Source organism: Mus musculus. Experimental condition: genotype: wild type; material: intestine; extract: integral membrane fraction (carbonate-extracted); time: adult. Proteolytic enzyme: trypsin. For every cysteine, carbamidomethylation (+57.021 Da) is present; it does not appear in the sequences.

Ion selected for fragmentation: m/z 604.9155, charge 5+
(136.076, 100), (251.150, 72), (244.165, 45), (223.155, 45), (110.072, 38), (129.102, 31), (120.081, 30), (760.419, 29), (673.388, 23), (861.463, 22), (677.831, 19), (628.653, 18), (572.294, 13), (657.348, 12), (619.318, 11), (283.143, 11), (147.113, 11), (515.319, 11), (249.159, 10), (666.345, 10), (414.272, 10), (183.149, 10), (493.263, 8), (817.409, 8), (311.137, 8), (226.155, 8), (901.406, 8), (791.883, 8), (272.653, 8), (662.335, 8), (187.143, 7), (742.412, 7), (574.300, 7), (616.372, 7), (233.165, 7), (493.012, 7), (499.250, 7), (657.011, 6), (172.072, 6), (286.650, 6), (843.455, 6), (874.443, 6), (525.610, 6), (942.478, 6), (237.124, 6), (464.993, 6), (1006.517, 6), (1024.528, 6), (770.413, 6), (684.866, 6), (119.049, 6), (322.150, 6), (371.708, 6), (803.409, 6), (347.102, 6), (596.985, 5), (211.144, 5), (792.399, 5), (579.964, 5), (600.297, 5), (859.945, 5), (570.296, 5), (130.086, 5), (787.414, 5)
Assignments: 110.072 [immonium H], 120.081 [immonium F], 129.102 [y1-H2O], 130.086 [y1-NH3], 136.076 [immonium Y], 147.113 [y1], 183.149 [internal LP-CO], 211.144 [internal LP], 223.155 [a2], 226.155 [y2-H2O], 244.165 [y2], 249.159 [y5-H2O++], 251.150 [b2], 283.143 [internal FY-CO], 286.650 [b5++], 311.137 [internal FY], 322.150 [internal PSH], 371.708 [y8-H2O++], 414.272 [y4], 515.319 [y5], 572.294 [b5], 574.300 [b15+++], 600.297 [b11-H2O++], 616.372 [y6], 628.653 [b16+++], 666.345 [b17+++], 673.388 [y7], 742.412 [y8-H2O], 760.419 [y8], 787.414 [b14++], 843.455 [y9-H2O], 861.463 [y9], 942.478 [b16++], 1006.517 [y10-H2O], 1024.528 [y10]
Proposed sequence: HLPSHPDKGFTDKLFYIYTSGTTGLPK
Probability: 0.99
Other possibilities: none
Modifications: none; Mass error: -1.1 ppm; Source protein: Long-chain fatty acid transport protein 4 (Slc27a4, Q91VE0); Species: Mus musculus; Neutral mass: 3019.541 Da; Stretches of unproven order: H1-L2, P3-H5, P6-L14, G24-L25